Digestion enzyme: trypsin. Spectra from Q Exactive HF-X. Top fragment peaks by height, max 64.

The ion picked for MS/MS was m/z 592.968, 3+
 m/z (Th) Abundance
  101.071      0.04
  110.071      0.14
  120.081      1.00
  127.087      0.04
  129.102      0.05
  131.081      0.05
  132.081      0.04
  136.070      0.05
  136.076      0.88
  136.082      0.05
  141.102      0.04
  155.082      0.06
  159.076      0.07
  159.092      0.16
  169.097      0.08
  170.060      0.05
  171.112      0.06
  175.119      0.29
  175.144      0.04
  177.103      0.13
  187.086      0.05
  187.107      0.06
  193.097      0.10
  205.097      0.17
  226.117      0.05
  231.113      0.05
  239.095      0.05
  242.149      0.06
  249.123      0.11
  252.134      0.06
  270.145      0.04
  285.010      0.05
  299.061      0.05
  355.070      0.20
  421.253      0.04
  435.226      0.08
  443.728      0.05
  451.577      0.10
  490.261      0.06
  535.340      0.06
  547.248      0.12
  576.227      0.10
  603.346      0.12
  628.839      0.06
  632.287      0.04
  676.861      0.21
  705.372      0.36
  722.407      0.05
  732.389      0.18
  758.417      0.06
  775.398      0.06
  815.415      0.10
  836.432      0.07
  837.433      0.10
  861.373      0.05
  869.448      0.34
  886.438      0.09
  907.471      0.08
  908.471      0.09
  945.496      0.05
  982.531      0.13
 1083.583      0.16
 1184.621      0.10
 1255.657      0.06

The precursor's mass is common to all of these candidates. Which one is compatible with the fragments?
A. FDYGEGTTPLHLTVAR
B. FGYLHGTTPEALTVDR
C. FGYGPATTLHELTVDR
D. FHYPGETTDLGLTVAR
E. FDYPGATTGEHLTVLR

Chosen: C (FGYGPATTLHELTVDR). b and y ions matched to peaks: 2 for A, 6 for B, 14 for C, 2 for D and 2 for E.

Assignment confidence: 0.99
Fragment ions: [(120.08, "F immonium"), (136.08, "Y immonium"), (705.37, "y13 2+"), (869.45, "y7"), (175.12, "y1"), (676.86, "y12 2+"), (732.39, "y6"), (205.10, "b2"), (1083.58, "y9"), (110.07, "H immonium"), (177.10, "a2"), (982.53, "y8"), (603.35, "y5"), (1184.62, "y10"), (815.42, "y15 2+"), (435.23, "y7 2+"), (169.10, "internal PA"), (252.13, "internal PAT-H2O"), (155.08, "internal GP"), (490.26, "y4"), (1255.66, "y11"), (226.12, "internal GPA"), (187.09, "b2-H2O"), (270.15, "internal PAT"), (127.09, "internal GP-CO"), (141.10, "internal PA-CO")]